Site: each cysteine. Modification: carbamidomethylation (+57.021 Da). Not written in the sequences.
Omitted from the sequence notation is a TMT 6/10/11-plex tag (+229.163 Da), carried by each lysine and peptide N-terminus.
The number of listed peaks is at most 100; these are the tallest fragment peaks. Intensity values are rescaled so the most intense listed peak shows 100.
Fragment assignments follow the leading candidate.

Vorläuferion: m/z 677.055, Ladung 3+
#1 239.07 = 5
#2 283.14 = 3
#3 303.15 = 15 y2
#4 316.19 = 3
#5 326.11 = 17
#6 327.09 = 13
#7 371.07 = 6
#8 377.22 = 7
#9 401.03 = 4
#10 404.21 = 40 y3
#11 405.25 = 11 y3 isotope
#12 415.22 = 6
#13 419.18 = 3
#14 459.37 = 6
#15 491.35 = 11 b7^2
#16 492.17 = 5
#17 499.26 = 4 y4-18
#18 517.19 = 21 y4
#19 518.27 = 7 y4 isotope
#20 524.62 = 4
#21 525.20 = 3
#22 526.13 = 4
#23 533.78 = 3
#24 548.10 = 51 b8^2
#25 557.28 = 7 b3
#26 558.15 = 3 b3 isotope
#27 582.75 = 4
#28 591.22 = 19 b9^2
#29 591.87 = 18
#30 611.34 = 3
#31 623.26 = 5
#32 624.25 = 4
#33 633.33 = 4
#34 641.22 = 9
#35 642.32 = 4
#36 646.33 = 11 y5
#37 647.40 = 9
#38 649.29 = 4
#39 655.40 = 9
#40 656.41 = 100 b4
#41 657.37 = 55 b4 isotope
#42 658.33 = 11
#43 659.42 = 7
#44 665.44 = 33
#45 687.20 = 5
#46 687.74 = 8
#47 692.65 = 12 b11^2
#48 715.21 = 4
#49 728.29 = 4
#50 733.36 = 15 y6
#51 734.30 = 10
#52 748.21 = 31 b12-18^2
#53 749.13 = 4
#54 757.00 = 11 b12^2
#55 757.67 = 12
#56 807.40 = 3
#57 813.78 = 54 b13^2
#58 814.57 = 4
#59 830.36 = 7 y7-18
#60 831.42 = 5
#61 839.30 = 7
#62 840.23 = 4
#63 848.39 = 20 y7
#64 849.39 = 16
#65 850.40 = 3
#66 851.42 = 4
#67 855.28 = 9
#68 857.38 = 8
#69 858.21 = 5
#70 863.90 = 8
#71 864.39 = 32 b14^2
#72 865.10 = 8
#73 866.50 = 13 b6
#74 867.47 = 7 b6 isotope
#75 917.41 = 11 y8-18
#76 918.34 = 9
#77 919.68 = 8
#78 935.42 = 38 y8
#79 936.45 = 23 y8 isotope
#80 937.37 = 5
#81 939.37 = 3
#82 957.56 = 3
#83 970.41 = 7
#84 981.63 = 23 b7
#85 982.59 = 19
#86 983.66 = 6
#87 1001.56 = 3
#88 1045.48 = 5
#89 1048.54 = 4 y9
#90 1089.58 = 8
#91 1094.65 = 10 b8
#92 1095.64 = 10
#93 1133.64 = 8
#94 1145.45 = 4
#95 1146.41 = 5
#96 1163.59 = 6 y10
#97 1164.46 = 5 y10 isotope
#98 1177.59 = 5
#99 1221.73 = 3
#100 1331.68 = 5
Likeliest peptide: TILVPIDISDSELTQR - 99%
Modified residues: only the fixed ones; Matched intensity: 59%; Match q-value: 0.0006; Taxon: Escherichia coli; Neutral mass: 2028.143 Da

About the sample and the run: Organism(s): Escherichia coli. Proteins were digested with trypsin. The measurements used Orbitrap Fusion as the mass spectrometer and CID for fragmentation. Fragments were measured at unit resolution, so match them within 0.5 m/z.